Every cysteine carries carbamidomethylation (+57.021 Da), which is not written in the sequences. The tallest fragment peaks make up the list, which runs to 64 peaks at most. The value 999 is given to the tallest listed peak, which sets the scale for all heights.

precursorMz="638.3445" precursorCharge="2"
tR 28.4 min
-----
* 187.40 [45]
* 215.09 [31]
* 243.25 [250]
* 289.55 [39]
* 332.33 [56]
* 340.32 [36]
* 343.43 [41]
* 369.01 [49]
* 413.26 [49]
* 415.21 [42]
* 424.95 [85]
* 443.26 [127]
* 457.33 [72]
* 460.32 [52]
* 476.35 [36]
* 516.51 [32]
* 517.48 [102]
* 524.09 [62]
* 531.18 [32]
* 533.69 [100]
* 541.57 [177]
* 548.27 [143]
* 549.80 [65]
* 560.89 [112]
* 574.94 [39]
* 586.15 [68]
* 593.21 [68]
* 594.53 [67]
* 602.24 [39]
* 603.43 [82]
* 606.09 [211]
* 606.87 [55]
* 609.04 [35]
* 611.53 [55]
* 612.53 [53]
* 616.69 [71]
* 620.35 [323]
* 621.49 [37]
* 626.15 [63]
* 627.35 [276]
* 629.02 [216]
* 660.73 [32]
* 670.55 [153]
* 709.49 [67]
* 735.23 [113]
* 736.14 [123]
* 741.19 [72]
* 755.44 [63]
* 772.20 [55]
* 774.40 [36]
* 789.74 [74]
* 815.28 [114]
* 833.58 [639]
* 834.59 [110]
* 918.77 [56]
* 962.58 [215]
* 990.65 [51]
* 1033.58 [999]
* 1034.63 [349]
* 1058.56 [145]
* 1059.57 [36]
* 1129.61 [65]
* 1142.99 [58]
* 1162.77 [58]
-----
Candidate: LEAEYEPILAK
Confidence: almost certain
Could also be: none close
Elemental formula: C59H94N12O19
Monoisotopic mass: 1274.6758 Da
Matched intensity: 53%
Bonds covered: 8 of 10
Precursor neutral mass: 1274.674 Da
Annotation:
| m/z | ion |
|---|---|
| 541.57 | y(5) |
| 670.55 | y(6) |
| 833.58 | y(7) |
| 962.58 | y(8) |
| 1033.58 | y(9) |
| 517.48 | y(9)++ |
| 1162.77 | y(10) |
| 243.25 | b(2) |
| 443.26 | b(4) |
| 606.09 | b(5) |
| 735.23 | b(6) |
| 1058.56 | b(9) |
| 1129.61 | b(10) |
| 215.09 | a(2) |
| 415.21 | a(4) |
| 834.59 | y(7) isotope |
| 1034.63 | y(9) isotope |
| 1059.57 | b(9) isotope |

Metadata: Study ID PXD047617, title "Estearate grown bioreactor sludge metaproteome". Proteins separated by SDS-PAGE (NuPAGE Bis-Tris), 12 gel fractions per sample, in-gel trypsin digestion; nanoLC (Ultimate 3000) coupled to LTQ-Orbitrap MS/MS. The sample: organism: bioreactor sludge metagenome; material: anaerobic bioreactor sludge; extract: SDS-PAGE gel fraction, trypsin digest; method: nanoLC-MS/MS, LTQ-Orbitrap. The proteins were cleaved with trypsin. Frag. method: CID. Fragment masses are of low resolution, good to about 0.5 m/z.